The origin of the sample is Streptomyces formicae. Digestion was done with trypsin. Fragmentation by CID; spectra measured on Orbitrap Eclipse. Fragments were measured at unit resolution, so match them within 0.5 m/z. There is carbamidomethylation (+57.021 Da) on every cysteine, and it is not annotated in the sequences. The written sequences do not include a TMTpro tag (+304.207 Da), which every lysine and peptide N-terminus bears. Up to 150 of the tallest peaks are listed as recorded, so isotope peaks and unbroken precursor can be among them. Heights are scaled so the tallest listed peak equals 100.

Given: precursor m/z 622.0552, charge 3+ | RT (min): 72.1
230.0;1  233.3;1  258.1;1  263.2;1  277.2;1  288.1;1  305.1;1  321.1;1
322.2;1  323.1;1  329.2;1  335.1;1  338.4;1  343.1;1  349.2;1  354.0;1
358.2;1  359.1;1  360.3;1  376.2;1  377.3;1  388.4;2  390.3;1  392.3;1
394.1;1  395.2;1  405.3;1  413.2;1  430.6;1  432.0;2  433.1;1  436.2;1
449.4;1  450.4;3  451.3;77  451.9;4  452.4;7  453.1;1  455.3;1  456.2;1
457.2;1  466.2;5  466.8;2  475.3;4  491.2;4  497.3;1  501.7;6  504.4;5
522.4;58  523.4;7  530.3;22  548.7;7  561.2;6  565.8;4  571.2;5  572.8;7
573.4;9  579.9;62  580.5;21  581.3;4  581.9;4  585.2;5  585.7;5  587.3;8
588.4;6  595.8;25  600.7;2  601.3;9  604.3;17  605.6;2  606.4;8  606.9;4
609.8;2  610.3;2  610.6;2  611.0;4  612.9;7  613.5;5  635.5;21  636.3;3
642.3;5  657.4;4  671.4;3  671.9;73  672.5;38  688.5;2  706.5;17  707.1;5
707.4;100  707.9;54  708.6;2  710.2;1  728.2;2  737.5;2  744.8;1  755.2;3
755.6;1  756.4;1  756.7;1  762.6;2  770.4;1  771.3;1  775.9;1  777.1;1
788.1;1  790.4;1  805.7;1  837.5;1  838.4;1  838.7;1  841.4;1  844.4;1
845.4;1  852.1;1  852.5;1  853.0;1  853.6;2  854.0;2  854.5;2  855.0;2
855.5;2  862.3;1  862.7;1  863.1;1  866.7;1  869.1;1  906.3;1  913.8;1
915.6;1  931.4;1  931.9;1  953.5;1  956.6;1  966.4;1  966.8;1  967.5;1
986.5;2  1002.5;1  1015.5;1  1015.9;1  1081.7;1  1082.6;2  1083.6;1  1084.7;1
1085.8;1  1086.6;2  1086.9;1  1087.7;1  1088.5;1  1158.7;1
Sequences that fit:
* AVISGAGAAGVAIAK, 0.99
Calculated mass: 1863.1439 Da
Mass error: -0.1 ppm
Intensity explained: 56%
Residues the ladder does not order: A1-V2, I3-S4, G5-G10
Interpreted peaks: 707.4 -> b14 2+; 451.3 -> y1; 671.9 -> b13 2+; 579.9 -> b11 2+; 522.4 -> y2; 595.8 -> y11 2+; 530.3 -> b10 2+; 635.5 -> y3; 706.5 -> y4; 606.4 -> b12-H2O 2+; 523.4 -> y2 13C; 504.4 -> y2-H2O; 475.3 -> b2; 636.3 -> y3 13C; 688.5 -> y4-H2O